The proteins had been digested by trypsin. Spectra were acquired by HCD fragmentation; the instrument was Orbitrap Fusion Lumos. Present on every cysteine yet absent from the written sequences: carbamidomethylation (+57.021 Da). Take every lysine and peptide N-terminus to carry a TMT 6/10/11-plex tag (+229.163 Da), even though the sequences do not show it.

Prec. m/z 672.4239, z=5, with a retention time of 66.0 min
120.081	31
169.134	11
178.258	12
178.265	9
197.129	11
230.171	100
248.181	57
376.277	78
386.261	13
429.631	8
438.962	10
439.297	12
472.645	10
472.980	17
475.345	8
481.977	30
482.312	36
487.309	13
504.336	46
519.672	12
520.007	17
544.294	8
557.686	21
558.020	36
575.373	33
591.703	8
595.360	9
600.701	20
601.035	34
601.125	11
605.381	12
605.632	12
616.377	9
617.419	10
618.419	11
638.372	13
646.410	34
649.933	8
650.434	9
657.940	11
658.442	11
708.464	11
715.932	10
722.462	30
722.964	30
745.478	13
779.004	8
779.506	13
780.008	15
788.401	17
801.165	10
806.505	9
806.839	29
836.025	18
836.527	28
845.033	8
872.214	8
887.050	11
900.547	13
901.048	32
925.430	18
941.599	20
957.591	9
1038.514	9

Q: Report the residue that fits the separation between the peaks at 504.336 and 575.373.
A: The gap comes to 71.037. The residue that fits is alanine (A), residue mass 71.037.

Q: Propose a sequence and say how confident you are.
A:
* KKELQELNELFKPVVAAQK (99%)

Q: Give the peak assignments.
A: 120.081 (Imm-F); 230.171 (intact tag); 376.277 (y1); 438.962 (b5³⁺); 439.297 (b5³⁺ 13C); 481.977 (b6³⁺); 482.312 (b6³⁺ 13C); 487.309 (y2-NH3); 504.336 (y2); 519.672 (b7³⁺); 520.007 (b7³⁺ 13C); 557.686 (b8³⁺); 558.020 (b8³⁺ 13C); 575.373 (y3); 600.701 (b9³⁺); 601.035 (b9³⁺ 13C); 618.419 (internal LFK); 646.410 (y4); 649.933 (y8²⁺); 650.434 (y8²⁺ 13C); 657.940 (b5²⁺); 658.442 (b5²⁺ 13C); 722.462 (b6²⁺); 722.964 (b6²⁺ 13C); 745.478 (y5); 779.004 (b7²⁺); 779.506 (b7²⁺ 13C); 780.008 (y10²⁺); 806.505 (b12³⁺); 836.025 (b8²⁺); 836.527 (b8²⁺ 13C); 900.547 (b9²⁺); 941.599 (y7)

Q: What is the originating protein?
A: Zinc finger CCCH domain-containing protein 15 (Zc3h15, A0A3L7HGA2), residues 75 to 93; the same sequence is also encoded elsewhere (other genes: 1).